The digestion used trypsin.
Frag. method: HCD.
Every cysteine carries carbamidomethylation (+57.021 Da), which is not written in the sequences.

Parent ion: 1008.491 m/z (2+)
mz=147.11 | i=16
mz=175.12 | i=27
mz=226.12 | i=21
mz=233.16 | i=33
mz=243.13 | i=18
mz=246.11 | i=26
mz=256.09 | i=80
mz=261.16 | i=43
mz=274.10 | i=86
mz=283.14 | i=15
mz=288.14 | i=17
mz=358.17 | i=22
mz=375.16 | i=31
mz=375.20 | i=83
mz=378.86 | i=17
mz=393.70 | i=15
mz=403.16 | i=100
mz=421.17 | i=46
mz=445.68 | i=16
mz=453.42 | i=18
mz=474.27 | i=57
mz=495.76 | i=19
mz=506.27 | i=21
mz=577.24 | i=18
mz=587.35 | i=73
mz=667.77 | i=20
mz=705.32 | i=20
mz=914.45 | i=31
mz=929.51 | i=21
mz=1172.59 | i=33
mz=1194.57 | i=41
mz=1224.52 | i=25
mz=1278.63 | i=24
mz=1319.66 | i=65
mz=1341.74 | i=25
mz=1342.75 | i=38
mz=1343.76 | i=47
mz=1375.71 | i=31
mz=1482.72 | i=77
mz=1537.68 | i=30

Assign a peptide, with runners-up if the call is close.
DGTFIYFEDNAGVIVNNK
Conf.: 0.99

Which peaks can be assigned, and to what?
mz,ion
403.16,b4-H2O
274.10,b3
375.20,y3
256.09,b3-H2O
1482.72,y13
587.35,y5
1319.66,y12
474.27,y4
421.17,b4
261.16,y2
1172.59,y11
246.11,a3
358.17,y3-NH3
147.11,y1

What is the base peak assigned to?
That's b4-H2O at m/z 403.16, in other words the first 4 residues (DGTF), charge 1+ after loss of water.

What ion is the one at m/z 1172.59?
The peak at m/z 1172.59 is assigned to y11, which represents the last 11 residues (EDNAGVIVNNK), charge 1+.